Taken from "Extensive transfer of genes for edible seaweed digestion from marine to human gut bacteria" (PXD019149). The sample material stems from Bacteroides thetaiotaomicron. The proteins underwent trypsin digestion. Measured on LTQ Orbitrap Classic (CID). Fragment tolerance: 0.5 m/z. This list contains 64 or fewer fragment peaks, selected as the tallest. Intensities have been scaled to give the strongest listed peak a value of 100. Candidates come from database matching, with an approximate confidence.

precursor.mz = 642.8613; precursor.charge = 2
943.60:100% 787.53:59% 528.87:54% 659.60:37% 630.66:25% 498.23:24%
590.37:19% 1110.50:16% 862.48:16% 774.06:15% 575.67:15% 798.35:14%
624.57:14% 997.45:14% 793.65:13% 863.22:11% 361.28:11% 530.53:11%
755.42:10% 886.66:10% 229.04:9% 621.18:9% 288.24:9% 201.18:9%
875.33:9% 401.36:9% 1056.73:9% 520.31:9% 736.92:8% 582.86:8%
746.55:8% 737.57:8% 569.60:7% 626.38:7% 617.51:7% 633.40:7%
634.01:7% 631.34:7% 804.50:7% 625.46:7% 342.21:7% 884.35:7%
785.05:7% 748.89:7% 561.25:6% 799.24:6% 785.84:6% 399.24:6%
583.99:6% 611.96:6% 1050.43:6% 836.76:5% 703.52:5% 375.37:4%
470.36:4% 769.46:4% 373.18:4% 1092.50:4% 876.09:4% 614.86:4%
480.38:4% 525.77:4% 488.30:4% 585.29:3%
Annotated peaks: 201.18 a2+, 229.04 b2+, 288.24 y2+, 342.21 b3+, 399.24 b4+, 401.36 y3+, 470.36 a5+, 480.38 b5-H2O+, 498.23 b5+, 528.87 y9++, 530.53 y4+, 626.38 b6+, 634.01 parent-H2O++, 659.60 y5+, 755.42 b7+, 769.46 y6-H2O+, 787.53 y6+, 884.35 b8+, 886.66 y7+, 943.60 y8+, 997.45 b9+, 1056.73 y9+, 1092.50 b10-H2O+, 1110.50 b10+
Proposed peptide: DLIGVQEELLR, 0.99
PTMs: none; Molecular formula: C56H97N15O19; Precursor mass error: -0.4 ppm; Share of listed intensity explained: 56%; Bond coverage: 9 of 10; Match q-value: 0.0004; Protein match: RNA polymerase ECF-type sigma factor (BT_1197, Q8A8H0); Observed mass: 1283.708 Da